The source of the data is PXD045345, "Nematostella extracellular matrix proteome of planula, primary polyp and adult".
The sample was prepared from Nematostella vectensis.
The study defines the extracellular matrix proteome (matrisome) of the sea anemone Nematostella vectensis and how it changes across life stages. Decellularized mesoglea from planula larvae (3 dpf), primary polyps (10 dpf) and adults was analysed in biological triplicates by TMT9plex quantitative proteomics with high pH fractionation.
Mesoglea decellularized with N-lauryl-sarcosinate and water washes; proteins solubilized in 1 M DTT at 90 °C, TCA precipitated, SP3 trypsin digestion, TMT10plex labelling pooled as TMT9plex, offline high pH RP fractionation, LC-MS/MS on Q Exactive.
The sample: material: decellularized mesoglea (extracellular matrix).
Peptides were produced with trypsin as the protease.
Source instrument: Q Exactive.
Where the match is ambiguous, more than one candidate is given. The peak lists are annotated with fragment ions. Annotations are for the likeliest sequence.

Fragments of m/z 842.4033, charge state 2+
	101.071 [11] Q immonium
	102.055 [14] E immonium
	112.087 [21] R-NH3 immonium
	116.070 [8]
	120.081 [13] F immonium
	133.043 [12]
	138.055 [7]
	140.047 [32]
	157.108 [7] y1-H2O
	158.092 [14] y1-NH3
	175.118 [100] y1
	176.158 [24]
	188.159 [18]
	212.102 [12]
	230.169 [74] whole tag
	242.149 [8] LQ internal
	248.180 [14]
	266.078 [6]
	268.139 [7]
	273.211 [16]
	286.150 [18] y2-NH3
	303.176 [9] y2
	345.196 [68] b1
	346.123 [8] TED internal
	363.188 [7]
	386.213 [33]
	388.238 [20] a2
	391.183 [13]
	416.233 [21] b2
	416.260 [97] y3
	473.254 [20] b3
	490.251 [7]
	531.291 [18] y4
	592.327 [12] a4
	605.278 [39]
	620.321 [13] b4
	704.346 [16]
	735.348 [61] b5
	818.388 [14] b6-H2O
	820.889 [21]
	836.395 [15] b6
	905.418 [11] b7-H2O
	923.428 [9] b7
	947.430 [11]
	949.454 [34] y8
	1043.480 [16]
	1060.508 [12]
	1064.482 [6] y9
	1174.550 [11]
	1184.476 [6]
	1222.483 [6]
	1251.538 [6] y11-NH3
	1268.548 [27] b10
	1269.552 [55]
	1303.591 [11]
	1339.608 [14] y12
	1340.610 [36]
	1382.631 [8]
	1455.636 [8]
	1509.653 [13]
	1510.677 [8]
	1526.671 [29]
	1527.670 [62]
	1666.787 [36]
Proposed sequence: (+229.16)-DAGFDTSTEDLQR
ID confidence: very high, 99%
Lower-ranked matches: none in contention
Mods: a TMT 6/10/11-plex tag on the N-terminus
Formula: C67[13C]4H111N18[15N]O28
Matched intensity: 55%
Bonds covered: 11 of 12
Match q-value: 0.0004
Species: Nematostella vectensis
Precursor neutral mass: 1682.792 Da
Order taken from the database: T8-E9